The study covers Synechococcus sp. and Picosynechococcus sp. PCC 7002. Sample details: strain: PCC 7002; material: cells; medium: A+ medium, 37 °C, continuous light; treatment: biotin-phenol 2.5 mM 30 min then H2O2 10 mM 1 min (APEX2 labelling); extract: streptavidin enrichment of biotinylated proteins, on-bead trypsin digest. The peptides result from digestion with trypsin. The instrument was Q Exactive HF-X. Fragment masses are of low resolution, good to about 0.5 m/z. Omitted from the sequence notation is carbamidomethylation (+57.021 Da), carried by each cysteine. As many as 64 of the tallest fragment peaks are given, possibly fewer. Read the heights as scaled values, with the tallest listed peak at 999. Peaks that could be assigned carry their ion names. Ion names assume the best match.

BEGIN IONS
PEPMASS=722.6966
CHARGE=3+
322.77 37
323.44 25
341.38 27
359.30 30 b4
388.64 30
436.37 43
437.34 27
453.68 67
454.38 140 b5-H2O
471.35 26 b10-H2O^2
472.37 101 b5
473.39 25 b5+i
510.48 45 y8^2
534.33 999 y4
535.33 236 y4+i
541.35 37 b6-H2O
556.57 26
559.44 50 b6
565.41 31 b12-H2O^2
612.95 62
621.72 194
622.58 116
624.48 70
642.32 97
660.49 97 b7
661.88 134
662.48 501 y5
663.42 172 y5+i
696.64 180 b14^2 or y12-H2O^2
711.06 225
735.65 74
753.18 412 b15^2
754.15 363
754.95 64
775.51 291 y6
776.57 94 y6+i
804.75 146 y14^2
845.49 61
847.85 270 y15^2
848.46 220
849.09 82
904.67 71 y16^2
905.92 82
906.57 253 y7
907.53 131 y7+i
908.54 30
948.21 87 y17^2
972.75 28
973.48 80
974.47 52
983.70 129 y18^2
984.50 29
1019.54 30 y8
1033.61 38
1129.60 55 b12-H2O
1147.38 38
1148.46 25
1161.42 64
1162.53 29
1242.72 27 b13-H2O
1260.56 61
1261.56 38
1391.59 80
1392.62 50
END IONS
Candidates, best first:
1. SLASISTPDSSTIMIQPFDR	0.99
Mods: none
Chemical formula: C93H152N24O33S
Calculated mass: 2165.0674 Da
Precursor error: +0.2 ppm
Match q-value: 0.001
Stretches of unproven order: S1-L2, P8-T12, P17-R20